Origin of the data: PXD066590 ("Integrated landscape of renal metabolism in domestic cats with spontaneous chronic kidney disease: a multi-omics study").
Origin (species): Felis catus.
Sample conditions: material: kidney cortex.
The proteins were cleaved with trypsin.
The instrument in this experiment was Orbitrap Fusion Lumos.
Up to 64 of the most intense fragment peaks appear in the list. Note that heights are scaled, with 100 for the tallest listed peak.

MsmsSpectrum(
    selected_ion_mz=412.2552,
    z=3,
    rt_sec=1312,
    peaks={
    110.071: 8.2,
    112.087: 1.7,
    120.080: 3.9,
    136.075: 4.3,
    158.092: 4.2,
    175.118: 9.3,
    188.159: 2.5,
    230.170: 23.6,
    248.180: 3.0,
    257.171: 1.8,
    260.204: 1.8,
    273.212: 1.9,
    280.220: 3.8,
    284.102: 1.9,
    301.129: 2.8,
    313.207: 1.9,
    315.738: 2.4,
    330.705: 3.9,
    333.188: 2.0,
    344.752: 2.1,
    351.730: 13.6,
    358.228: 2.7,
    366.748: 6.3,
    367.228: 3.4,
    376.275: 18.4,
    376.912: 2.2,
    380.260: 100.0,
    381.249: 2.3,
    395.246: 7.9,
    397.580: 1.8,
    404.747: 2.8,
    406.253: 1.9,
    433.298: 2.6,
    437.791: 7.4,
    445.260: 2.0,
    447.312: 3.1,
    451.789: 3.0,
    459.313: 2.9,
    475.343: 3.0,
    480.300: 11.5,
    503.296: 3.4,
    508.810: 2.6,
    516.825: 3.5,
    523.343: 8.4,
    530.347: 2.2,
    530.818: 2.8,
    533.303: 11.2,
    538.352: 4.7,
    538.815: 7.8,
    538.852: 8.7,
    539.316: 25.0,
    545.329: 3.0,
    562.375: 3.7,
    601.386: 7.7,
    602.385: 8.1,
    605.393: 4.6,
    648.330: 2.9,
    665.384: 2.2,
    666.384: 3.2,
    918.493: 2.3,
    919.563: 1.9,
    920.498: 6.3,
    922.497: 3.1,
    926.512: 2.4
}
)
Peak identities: 230.170 -> tag ion, 351.730 -> b2++, 480.300 -> b5++, 533.303 -> y5, 175.118 -> y1, 395.246 -> b3++, 158.092 -> y1-NH3, 451.789 -> b4++, 648.330 -> y6, 530.818 -> b6++, 333.188 -> y3, 406.253 -> p-H2O+++, 112.087 -> immonium R-NH3
Possible sequences:
  [+229.1629]-K[+229.1629]DSLGTR, probability 99%
Mods: a TMT 6/10/11-plex tag on the N-terminus and a TMT 6/10/11-plex tag on K1; Theoretical neutral mass: 1233.7447 Da; Error: -0.7 ppm; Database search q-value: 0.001; Protein match: long-chain-fatty-acid--CoA ligase (ACSL4, A0ABI7XE63); Protein positions: 93-99; Protein's organism: Felis catus; Observed mass: 1233.744 Da